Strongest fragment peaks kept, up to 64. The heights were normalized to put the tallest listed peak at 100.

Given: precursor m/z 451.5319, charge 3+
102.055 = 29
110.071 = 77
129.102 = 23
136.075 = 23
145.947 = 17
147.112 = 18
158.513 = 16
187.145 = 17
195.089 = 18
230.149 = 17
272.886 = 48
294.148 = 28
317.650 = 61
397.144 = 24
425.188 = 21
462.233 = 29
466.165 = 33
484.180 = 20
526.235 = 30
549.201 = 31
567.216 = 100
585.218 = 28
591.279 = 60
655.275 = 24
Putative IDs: {"HGDSSTLETMM(+15.99)K": 0.90, "HGDSSTLETM(+15.99)MK": 0.05}
Elemental formula: C53H89N15O22S2
Share of listed intensity explained: 69%
Precursor neutral mass: 1351.574 Da
Residues whose order the peaks leave open: H1-G2, D3-S4
Marked peaks for the leading candidate:
102.055 = 29 "Imm-E"
110.071 = 77 "Imm-H"
129.102 = 23 "y1-H2O"
136.075 = 23 "unassigned"
145.947 = 17 "unassigned"
147.112 = 18 "y1"
158.513 = 16 "unassigned"
187.145 = 17 "unassigned"
195.089 = 18 "b2"
230.149 = 17 "y2-CH4SO"
272.886 = 48 "unassigned"
294.148 = 28 "y2"
317.650 = 61 "unassigned"
397.144 = 24 "b4"
425.188 = 21 "y3"
462.233 = 29 "unassigned"
466.165 = 33 "b5-H2O"
484.180 = 20 "b5"
526.235 = 30 "y4"
549.201 = 31 "unassigned"
567.216 = 100 "b6-H2O"
585.218 = 28 "b6"
591.279 = 60 "y5-CH4SO"
655.275 = 24 "y5"

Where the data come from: The sample originates from Xenopus laevis. The enzyme used for digestion was trypsin. The instrument was Q Exactive Plus.